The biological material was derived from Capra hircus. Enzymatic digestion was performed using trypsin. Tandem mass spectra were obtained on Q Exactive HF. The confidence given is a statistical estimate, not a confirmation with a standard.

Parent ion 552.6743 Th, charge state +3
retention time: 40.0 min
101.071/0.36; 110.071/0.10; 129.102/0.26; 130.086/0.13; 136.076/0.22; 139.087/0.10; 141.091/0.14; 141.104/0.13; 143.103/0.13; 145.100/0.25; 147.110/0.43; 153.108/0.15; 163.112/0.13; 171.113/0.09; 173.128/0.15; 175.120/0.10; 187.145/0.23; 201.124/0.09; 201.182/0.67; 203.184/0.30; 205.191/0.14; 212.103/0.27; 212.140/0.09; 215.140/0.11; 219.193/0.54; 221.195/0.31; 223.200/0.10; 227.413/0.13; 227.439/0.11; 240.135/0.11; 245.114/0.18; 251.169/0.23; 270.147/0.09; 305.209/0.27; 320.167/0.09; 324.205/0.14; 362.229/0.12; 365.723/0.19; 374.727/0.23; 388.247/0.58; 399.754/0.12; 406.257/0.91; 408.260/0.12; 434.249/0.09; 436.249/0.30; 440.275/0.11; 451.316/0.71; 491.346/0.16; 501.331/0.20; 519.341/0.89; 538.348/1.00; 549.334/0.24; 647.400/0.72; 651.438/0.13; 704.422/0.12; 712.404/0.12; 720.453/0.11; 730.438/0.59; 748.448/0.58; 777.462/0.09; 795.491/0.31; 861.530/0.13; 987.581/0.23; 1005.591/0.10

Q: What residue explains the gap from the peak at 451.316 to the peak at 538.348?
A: The spacing of 87.032 matches serine (S), whose residue mass is 87.032.

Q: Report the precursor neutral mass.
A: First m/z − 1.00728, then × 3: 1655.001 Da.

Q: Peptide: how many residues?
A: 10 amino acid residues.

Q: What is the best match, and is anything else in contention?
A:
1. [iTRAQ8plex]-TIQTLGSLSK[iTRAQ8plex], 0.99

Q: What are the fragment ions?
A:
m/z 451.316: y1
m/z 538.348: y2
m/z 795.491: y5
m/z 406.257: b1
m/z 519.341: b2
m/z 647.400: b3
m/z 748.448: b4
m/z 861.530: b5
m/z 1005.591: b7
m/z 720.453: y4-H2O
m/z 501.331: b2-H2O
m/z 730.438: b4-H2O
m/z 987.581: b7-H2O
m/z 491.346: a2
m/z 171.113: LG internal
m/z 173.128: SL-CO internal
m/z 187.145: TL-CO internal
m/z 201.124: SL internal
m/z 215.140: TL internal
m/z 101.071: Imm-Q
m/z 305.209: whole tag

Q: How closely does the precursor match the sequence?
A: m/z (calc) = 552.6766; error = -4.1 ppm.

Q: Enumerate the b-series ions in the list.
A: b1, b2, b3, b4, b5 and b7.

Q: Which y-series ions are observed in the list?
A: y1, y2 and y5.